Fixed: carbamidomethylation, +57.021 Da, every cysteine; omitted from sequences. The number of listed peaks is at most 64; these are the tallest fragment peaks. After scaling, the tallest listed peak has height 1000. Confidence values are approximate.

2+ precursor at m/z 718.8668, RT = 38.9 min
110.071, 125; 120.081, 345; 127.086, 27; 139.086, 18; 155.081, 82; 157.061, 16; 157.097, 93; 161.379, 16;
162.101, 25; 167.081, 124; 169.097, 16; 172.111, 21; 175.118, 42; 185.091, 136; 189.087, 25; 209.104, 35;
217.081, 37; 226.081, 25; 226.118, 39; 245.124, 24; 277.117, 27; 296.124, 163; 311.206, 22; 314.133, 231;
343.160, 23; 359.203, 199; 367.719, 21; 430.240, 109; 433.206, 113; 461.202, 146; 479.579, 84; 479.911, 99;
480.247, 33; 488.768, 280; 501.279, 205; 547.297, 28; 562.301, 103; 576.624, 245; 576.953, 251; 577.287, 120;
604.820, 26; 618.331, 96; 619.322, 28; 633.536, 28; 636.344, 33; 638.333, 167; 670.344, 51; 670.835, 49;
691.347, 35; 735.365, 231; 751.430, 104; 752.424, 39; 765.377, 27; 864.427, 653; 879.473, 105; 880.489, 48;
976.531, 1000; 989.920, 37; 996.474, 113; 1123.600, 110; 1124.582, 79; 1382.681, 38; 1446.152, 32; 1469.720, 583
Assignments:
175.12 y1
359.20 y3
430.24 y4
501.28 y5
638.33 y6
879.47 y9
976.53 y10
488.77 y10 2+
1123.60 y11
562.30 y11 2+
670.34 y13 2+
185.09 b2
314.13 b3
461.20 b4
245.12 y2-NH3
167.08 b2-H2O
296.12 b3-H2O
157.10 a2
433.21 a4
127.09 int PG-CO
155.08 int PG
169.10 int AP
189.09 int SE-CO
209.10 int HA
217.08 int SE
226.12 int PGA
277.12 int EF
547.30 int PGALHA
110.07 imm(H)
120.08 imm(F)
Candidate: PSEFPGALHAAPSR, very strong, 99%
Modified residues: none | Formula: C64H97N19O19 | Theoretical neutral mass: 1435.7208 Da | Error: -1.2 ppm | Share of listed intensity explained: 56% | Bond coverage: 10 of 13 | Precursor neutral mass: 1435.719 Da | Residues the ladder does not order: G6-L8, P12-S13

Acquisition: The sample originates from Homo sapiens. Fragmentation: HCD.